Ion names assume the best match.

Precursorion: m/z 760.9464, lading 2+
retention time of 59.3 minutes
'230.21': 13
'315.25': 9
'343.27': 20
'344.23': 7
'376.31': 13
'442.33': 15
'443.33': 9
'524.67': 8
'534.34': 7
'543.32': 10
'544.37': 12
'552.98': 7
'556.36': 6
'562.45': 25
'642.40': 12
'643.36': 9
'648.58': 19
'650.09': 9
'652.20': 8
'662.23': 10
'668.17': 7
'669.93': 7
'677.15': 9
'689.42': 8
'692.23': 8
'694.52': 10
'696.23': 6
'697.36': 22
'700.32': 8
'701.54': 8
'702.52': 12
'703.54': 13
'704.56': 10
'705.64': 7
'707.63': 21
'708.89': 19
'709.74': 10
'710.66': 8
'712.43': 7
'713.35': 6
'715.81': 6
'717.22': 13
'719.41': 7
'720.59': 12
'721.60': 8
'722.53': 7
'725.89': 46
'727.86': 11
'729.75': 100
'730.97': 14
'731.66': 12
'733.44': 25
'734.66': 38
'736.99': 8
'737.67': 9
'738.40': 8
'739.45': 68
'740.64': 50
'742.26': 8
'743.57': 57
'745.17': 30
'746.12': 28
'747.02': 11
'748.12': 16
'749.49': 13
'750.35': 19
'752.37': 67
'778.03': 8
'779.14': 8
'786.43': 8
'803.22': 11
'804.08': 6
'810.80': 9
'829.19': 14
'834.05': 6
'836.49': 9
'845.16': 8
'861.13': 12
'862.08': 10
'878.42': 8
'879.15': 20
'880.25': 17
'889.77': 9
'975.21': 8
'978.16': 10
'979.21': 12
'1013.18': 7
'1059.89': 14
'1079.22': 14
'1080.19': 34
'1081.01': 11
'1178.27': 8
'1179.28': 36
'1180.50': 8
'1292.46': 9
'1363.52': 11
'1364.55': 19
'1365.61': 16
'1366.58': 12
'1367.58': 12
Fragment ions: 343.27 b1 | 442.33 b2 | 543.32 b3 | 642.40 b4 | 743.57 b5 | 315.25 a1 | 752.37 prec-18^2
Putative peptide: (tmt)-LVTVTTSVGTGTR
Reliability: 0.95
Mods: a TMT 6/10/11-plex tag on the N-terminus
Elemental formula: C62[13C]4H118N17[15N]O22
Monoisotopic mass: 1519.8773 Da
Precursor mass error: +0.6 ppm
Cleavages seen: 5 of 12
From protein: Tuberin (TSC2, P49815)
Species: Homo sapiens
Observed mass: 1519.878 Da
Order not shown by the fragments: T6-R13

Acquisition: Sample origin: Homo sapiens. Sample conditions: run type: fraction series; material: hiPSC-derived pancreatic endocrine cells and adult pancreatic islets (mixed in TMT pool); extract: basic pH reversed-phase peptide fraction. The protease used was trypsin. The measurements used Orbitrap Fusion as the mass spectrometer and CID for fragmentation. Fragments were measured at unit resolution, so match them within 0.5 m/z.